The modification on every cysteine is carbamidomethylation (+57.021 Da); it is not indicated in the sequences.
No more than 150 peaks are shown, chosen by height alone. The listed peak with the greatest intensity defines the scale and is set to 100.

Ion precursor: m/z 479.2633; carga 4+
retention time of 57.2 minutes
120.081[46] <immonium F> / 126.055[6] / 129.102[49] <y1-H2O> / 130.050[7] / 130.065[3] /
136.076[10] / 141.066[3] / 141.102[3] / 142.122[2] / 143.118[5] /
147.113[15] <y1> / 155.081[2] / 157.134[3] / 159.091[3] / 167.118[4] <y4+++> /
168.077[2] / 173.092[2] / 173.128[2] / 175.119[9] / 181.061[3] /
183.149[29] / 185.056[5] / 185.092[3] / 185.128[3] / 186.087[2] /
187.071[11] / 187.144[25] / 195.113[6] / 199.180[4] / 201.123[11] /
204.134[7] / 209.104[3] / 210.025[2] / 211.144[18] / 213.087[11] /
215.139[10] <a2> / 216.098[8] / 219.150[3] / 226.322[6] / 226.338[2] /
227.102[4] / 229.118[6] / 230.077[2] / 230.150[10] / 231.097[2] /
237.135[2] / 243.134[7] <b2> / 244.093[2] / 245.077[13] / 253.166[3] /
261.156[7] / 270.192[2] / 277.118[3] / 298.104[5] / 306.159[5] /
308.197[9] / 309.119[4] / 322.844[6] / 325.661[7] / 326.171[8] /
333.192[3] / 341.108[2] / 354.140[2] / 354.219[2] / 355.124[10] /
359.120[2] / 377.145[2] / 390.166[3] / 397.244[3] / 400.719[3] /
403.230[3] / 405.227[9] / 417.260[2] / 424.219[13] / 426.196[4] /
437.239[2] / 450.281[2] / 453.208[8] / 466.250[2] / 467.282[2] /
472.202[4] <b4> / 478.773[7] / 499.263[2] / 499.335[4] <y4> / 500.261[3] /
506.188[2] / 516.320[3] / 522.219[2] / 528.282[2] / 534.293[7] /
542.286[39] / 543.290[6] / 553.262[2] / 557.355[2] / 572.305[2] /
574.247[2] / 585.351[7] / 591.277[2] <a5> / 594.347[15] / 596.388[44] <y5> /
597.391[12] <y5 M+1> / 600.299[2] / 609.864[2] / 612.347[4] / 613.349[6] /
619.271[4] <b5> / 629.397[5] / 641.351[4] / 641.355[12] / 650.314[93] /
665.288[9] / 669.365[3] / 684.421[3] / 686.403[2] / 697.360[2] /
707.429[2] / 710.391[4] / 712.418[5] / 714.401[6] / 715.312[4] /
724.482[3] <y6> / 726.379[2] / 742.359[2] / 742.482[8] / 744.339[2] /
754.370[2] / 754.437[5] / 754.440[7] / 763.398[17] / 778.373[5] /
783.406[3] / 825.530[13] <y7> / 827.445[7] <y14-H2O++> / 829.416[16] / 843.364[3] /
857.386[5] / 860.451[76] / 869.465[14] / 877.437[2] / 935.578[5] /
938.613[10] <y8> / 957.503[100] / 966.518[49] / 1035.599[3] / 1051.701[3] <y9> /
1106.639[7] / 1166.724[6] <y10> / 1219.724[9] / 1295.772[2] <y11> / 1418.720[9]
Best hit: IEDNFEDIITKPPVRK (firm)
Modified residues: none
Molecular formula: C86H140N22O27
Theoretical neutral mass: 1913.0258 Da
Matched intensity: 19%
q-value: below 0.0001
Species: Rattus norvegicus
Residues whose order the peaks leave open: I1-E2, D3-N4, P13-R15
Probably co-isolated: QGEGVPDLVHVMR (3+, m/z 479.58): 175.119: y1 | 186.087: b2 | 306.159: y2 | 405.227: y3 | 542.286: y4 | 641.355: y5 | 754.440: y6 | 869.465: y7 | 966.518: y8

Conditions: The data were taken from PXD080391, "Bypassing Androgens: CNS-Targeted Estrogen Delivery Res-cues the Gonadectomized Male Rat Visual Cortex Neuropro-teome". The sample was obtained from Rattus norvegicus. Sample conditions: strain: Brown Norway; material: visual cortex; treatment: orchiectomy. Digestion: trypsin. Acquired on Orbitrap Exploris 480.